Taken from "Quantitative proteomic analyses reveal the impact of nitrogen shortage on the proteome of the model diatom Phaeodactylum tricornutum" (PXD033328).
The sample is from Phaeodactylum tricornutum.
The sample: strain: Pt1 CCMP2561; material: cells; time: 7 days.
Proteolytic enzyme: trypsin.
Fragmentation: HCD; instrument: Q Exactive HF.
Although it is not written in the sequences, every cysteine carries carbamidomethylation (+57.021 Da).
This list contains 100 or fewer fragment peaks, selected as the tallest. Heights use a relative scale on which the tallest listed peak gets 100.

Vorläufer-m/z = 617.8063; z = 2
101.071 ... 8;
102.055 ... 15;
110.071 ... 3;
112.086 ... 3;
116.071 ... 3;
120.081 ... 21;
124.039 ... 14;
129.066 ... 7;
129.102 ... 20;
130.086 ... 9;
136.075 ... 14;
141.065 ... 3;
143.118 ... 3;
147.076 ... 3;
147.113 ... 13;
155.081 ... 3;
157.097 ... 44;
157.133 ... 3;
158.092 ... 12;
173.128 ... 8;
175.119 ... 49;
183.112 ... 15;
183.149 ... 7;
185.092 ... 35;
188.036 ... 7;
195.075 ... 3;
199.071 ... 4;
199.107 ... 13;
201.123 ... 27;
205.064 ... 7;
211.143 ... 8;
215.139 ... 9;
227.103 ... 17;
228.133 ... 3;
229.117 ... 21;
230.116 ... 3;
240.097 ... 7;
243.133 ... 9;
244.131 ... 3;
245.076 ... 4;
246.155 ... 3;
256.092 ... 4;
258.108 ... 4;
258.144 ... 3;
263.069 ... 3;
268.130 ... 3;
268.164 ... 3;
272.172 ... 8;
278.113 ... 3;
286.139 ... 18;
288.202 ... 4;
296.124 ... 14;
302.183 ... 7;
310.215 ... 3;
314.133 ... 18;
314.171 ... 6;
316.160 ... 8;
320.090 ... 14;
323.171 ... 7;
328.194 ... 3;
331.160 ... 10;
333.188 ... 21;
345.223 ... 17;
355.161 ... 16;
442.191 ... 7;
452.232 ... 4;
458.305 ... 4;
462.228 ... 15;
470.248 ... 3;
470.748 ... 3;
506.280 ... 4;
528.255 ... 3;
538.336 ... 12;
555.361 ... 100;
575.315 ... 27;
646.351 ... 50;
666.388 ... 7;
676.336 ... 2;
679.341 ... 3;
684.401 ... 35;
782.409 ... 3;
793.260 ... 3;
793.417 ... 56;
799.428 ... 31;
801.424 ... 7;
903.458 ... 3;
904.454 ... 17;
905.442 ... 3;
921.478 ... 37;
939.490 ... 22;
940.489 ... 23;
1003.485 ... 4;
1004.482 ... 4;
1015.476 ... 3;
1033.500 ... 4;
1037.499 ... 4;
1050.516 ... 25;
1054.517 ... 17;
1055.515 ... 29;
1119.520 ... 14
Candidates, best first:
* SPEQFALESAR, 0.99
Elemental formula: C53H83N15O19; Precursor mass error: -0.7 ppm; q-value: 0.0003; Residues whose order the peaks leave open: S1-P2
Assignments: y1+ at 175.119 | y2+ at 246.155 | y3+ at 333.188 | y4+ at 462.228 | y5+ at 575.315 | y6+ at 646.351 | y7+ at 793.417 | y8+ at 921.478 | y9+ at 1050.516 | b2+ at 185.092 | b3+ at 314.133 | b4+ at 442.191 | y1-NH3+ at 158.092 | y3-NH3+ at 316.160 | y8-H2O+ at 903.458 | y8-NH3+ at 904.454 | y8-H2O++ at 452.232 | y9-NH3+ at 1033.500 | b3-H2O+ at 296.124 | a2+ at 157.097 | a3+ at 286.139 | internal ALE at 314.171 | internal PEQ at 355.161 | Q immonium at 101.071 | E immonium at 102.055 | R-NH3 immonium at 112.086 | F immonium at 120.081
Likely co-fragmented peptide: IDGM[Oxidation]DEPLGLR, charge 2, m/z 616.30; its peaks: b2+ at 229.117 | y2+ at 288.202 | y3+ at 345.223 | y4+ at 458.305 | y5+ at 555.361 | y6+ at 684.401 | y7+ at 799.428 | y9+ at 1003.485